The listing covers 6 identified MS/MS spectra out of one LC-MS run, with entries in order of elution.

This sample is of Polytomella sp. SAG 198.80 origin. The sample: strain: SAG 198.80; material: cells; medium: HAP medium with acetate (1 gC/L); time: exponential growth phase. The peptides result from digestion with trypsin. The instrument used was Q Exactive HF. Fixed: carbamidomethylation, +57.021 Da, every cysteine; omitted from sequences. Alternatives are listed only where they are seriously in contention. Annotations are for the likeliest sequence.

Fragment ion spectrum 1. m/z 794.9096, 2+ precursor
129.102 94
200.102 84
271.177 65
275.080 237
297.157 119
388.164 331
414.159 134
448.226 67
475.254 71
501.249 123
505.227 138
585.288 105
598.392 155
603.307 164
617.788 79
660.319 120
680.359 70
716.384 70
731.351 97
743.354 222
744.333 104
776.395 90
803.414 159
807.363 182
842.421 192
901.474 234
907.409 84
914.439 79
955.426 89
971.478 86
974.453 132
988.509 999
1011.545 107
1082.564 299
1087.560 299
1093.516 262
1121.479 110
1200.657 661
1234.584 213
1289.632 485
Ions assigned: 988.509 -> y9 | 1200.657 -> y11 | 388.164 -> b3 | 1087.560 -> y10 | 275.080 -> b2 | 603.307 -> y5 | 803.414 -> y7 | 501.249 -> b4 | 585.288 -> y5-H2O | 129.102 -> y1-H2O | 971.478 -> y9-NH3 | 475.254 -> y4 | 716.384 -> y6
Possible peptides: {"NCILVGQSIQNDVK picked at isotope +1": "near certain"}
Formula: C66H114N20O23S; Explained intensity: 46%; Cleavages seen: 8 of 13

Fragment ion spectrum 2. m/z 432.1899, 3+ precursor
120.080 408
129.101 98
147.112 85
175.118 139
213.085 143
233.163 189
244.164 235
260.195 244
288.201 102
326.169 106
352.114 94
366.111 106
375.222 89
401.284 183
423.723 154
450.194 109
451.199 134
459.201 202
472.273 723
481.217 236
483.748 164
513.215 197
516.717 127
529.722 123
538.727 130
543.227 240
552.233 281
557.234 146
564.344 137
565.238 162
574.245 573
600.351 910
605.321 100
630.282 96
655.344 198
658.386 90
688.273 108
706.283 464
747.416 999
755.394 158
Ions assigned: 574.245 -> y9++ | 120.080 -> immonium F | 481.217 -> y7++ | 401.284 -> y3 | 565.238 -> y9-H2O++ | 175.118 -> y1 | 564.344 -> y4 | 538.727 -> y8++ | 529.722 -> y8-H2O++ | 288.201 -> y2
Possible peptides: {"FADTEEYIIR with a calcium ion in place of two protons (+37.947 Da); the site is not settled": "very likely"}

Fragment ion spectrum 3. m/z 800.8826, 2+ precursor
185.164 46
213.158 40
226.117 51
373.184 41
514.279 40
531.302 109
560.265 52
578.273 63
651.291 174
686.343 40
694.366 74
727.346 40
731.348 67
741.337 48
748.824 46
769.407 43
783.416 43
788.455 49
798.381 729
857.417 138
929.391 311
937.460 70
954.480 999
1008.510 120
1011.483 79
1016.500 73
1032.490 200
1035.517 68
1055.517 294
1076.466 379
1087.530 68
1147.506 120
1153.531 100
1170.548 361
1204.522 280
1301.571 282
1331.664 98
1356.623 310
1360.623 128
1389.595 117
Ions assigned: 954.480 -> y7 | 1170.548 -> y9 | 1356.623 -> y10 | 1055.517 -> y8 | 857.417 -> y6 | 1147.506 -> b9-H2O | 531.302 -> y4 | 1153.531 -> y9-NH3 | 694.366 -> y5 | 937.460 -> y7-NH3 | 514.279 -> y4-NH3
Possible peptides: {"LEWDTPYYPMKR picked at isotope +2": "near certain"}
Formula: C75H107N17O20S; Explained intensity: 41%; Cleavages seen: 7 of 11

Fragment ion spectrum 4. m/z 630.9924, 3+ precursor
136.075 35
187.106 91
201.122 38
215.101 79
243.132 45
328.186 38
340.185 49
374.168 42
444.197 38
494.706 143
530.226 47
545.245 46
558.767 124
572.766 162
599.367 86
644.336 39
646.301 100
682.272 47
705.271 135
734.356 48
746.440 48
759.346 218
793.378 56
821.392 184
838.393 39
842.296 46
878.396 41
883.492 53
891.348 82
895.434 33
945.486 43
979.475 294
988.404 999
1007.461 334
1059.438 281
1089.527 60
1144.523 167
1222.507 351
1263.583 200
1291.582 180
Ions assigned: 1007.461 -> b7 | 979.475 -> a7 | 759.346 -> b11++ | 821.392 -> b6 | 1291.582 -> b9 | 1144.523 -> b8 | 572.766 -> b8++ | 646.301 -> b9++ | 599.367 -> y5 | 883.492 -> y7 | 340.185 -> internal-PEL | 734.356 -> b5 | 746.440 -> y6 | 945.486 -> precursor++ | 374.168 -> internal-FPE | 136.075 -> immonium Y
Possible peptides: {"VREWYSWHFPELIK picked at isotope +1": "very likely"}
Formula: C93H128N22O21; Explained intensity: 40%; Cleavages seen: 6 of 13

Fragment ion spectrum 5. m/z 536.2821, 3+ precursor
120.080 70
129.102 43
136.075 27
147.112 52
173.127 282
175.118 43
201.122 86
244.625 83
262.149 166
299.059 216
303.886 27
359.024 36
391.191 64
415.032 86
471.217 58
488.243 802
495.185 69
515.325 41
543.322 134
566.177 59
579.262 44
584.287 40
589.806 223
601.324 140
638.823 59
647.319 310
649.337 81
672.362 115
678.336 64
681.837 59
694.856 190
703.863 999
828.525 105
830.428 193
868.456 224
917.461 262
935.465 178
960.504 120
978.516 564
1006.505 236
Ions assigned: 703.863 -> y13++ | 488.243 -> y4 | 978.516 -> a10 | 647.319 -> y12++ | 173.127 -> a2 | 917.461 -> b9-H2O | 1006.505 -> b10 | 830.428 -> y8 | 694.856 -> y13-H2O++ | 935.465 -> b9 | 262.149 -> y2 | 601.324 -> y5 | 672.362 -> y6 | 201.122 -> b2 | 244.625 -> y4++ | 391.191 -> y3 | 678.336 -> b6 | 471.217 -> y4-NH3 | 175.118 -> y1
Possible peptides: {"SLIDQVVGTALPESR + a sodium ion in place of a proton (+21.982 Da) (site open)": "very likely"}

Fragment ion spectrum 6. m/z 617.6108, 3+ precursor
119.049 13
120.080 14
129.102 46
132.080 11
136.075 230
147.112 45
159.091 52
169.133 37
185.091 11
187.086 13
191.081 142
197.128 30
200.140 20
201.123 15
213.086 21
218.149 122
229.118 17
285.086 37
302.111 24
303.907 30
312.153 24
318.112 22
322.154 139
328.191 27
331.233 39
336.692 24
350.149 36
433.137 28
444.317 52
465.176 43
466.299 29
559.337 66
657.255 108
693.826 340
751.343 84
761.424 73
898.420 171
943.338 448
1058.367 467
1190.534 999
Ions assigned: 1190.534 -> y10 | 693.826 -> y12++ | 136.075 -> immonium Y | 322.154 -> a2 | 218.149 -> y2 | 751.343 -> y13++ | 761.424 -> y7 | 444.317 -> y4 | 159.091 -> immonium W | 129.102 -> y1-H2O | 147.112 -> y1 | 465.176 -> b3 | 331.233 -> y3 | 169.133 -> internal-PV-CO | 350.149 -> b2 | 197.128 -> internal-PV | 302.111 -> internal-WD | 312.153 -> internal-DPV | 336.692 -> y6-H2O++ | 318.112 -> internal-AMD | 213.086 -> internal-DP | 200.140 -> y2-H2O | 229.118 -> internal-DL | 201.123 -> y2-NH3 | 185.091 -> internal-DP-CO
Possible peptides: {"YWDPVYEDAMDLIAK plus a sodium ion in place of a proton (+21.982 Da), site not determined": "very likely"}